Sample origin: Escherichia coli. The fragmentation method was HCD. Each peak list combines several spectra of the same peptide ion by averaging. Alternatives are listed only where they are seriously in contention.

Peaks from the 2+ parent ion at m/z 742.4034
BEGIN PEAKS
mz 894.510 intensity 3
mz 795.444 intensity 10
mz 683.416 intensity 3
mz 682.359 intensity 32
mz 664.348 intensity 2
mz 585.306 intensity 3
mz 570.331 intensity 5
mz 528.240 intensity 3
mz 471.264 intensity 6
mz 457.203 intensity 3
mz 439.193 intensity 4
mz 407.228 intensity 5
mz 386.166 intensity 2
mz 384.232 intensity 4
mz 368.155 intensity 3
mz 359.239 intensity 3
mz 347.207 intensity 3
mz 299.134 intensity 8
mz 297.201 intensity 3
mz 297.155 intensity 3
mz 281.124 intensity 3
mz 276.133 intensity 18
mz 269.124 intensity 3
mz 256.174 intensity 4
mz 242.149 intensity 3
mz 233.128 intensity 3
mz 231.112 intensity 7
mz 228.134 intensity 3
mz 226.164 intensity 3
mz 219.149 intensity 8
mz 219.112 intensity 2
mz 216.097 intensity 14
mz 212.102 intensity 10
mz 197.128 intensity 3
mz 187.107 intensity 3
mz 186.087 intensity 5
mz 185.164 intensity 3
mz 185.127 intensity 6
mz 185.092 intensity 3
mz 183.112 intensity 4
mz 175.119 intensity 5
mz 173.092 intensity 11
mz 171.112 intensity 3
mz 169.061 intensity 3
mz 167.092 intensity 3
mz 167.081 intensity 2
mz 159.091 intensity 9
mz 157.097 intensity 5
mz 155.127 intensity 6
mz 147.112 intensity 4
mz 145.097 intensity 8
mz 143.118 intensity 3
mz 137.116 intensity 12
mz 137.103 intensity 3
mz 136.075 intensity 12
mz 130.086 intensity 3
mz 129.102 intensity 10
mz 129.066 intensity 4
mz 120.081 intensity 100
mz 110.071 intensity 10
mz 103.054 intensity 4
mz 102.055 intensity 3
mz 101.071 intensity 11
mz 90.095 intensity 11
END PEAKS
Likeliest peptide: GAFVSQVLPNSSAAK[Label:13C(6)15N(2)] - almost certain
Modified residues: a heavy SILAC label on K15
Chemical formula: C59[13C]6H106N16[15N]2O21
Calculated monoisotopic mass: 1482.7922 Da
Intensity explained: 59%
Bonds covered: 11 of 14
Protein: Periplasmic serine endoprotease DegP (degP, P0C0V0)
Taxon: Escherichia coli
Order not shown by the fragments: G1-A2, V4-Q6
Matched peaks:
mz,ion
101.071,a2
120.081,imm F
129.066,b2
137.116,y1-H2O
155.127,y1
187.107,int(VS)
212.102,int(PN)
216.097,int(SQ)
219.112,int(AF)
226.164,y2
228.134,int(QV)
276.133,b3
281.124,int(PNS-H2O)
297.201,y3
299.134,int(PNS)
384.232,y4
386.166,int(PNSS)
457.203,int(PNSSA)
471.264,y5
528.240,int(PNSSAA)
585.306,y6
664.348,y7-H2O
682.359,y7
795.444,y8
894.510,y9